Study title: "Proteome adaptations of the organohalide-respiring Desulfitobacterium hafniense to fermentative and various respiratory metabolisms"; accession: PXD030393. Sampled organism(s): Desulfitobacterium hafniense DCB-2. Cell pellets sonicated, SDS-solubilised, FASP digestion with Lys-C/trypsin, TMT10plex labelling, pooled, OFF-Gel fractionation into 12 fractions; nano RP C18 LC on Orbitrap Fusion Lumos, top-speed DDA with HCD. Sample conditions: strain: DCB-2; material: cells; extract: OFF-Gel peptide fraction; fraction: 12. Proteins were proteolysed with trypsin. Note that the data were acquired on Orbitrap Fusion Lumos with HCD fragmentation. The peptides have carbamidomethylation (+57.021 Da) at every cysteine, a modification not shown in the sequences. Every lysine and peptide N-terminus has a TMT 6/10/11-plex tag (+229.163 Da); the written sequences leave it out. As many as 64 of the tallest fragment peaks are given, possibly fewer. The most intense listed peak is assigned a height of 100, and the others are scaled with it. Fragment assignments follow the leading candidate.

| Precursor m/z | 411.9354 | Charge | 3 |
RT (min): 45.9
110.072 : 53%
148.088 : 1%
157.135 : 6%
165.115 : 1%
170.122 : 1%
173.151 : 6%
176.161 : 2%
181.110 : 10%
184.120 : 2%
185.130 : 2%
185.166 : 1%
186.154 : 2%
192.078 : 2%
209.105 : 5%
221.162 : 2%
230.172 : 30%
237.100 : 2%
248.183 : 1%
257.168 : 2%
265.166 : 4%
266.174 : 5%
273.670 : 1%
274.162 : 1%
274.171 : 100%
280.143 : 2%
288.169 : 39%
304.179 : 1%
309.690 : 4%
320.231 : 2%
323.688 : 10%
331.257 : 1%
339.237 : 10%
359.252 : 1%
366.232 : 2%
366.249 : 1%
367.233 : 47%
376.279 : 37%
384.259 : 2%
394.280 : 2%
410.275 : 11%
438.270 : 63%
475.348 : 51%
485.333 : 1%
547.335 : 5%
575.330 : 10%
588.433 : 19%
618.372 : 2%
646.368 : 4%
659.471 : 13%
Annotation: 376.279: y1 +K | 475.348: y2 +V | 588.433: y3 +I | 659.471: y4 +A | 367.233: b1 +H | 184.120: b1²⁺ | 438.270: b2 +A | 575.330: b3 +H | 288.169: b3²⁺ | 646.368: b4 +A | 323.688: b4²⁺ | 359.252: y1-NH3 | 339.237: a1 | 410.275: a2 | 547.335: a3 | 618.372: a4 | 157.135: internal AI-CO | 181.110: internal AH-CO | 185.130: internal AI | 209.105: internal AH | 280.143: internal AHA | 110.072: Imm-H | 230.172: tag ion
Match: HAHAIVK
Est. probability: 0.99
Mods: only the fixed ones; Precursor mass error: +6.8 ppm; Share of listed intensity explained: 74%; Backbone bonds with an ion: 6 of 6; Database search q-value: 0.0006; Source protein: Succinate--CoA ligase (ADP-forming) (Dhaf_3089, B8G051); Protein positions: 337-343; Taxon: Desulfitobacterium hafniense; Peptide ends: one end was not made by the enzyme